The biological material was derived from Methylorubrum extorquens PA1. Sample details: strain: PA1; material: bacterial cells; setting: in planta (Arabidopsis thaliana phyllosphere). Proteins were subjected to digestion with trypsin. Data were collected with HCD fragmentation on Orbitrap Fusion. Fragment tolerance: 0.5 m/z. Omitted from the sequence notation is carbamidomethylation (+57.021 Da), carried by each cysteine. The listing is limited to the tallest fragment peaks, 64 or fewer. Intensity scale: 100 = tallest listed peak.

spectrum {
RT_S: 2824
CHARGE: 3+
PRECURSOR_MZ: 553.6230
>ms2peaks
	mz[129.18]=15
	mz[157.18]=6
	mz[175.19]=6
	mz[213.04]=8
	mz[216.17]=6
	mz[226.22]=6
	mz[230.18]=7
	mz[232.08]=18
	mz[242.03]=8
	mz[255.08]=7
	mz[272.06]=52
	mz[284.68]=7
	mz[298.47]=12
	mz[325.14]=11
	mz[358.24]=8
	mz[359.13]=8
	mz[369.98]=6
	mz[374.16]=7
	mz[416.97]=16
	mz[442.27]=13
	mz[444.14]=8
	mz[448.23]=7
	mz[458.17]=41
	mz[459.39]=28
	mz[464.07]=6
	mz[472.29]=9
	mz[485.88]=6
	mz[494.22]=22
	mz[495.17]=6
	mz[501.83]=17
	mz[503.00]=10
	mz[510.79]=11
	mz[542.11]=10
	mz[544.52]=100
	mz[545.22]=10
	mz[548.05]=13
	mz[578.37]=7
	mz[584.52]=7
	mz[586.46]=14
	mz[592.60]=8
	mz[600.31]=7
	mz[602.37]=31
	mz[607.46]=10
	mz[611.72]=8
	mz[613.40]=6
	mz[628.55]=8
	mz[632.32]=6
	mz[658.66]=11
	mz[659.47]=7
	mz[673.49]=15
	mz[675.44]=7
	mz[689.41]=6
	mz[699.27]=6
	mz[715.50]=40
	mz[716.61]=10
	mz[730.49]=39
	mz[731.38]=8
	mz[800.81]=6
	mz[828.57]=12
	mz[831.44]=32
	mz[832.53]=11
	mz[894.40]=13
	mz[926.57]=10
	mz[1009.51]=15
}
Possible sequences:
1) DKVVCLLTGSQGEPR [99%]
Chemical formula: C69H119N21O24S; Monoisotopic mass: 1657.8458 Da; Error: +0.9 ppm; Matched intensity: 46%; Cleavages seen: 10 of 14; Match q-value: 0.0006; Observed mass: 1657.847 Da; Order not fixed by the main ion series: D1-V4, G12-E13
Annotation:
  175.19 y1
  272.06 y2
  458.17 y4
  586.46 y5
  673.49 y6
  730.49 y7
  831.44 y8
  442.27 b4
  602.37 b5
  715.50 b6
  358.24 b6++
  828.57 b7
  494.22 b9++
  157.18 y1-H2O
  926.57 y9-H2O
  226.22 b2-H2O
  325.14 b3-H2O
  216.17 a2
  548.05 precursor-H2O+++
  716.61 b6 isotope
  731.38 y7 isotope
  832.53 y8 isotope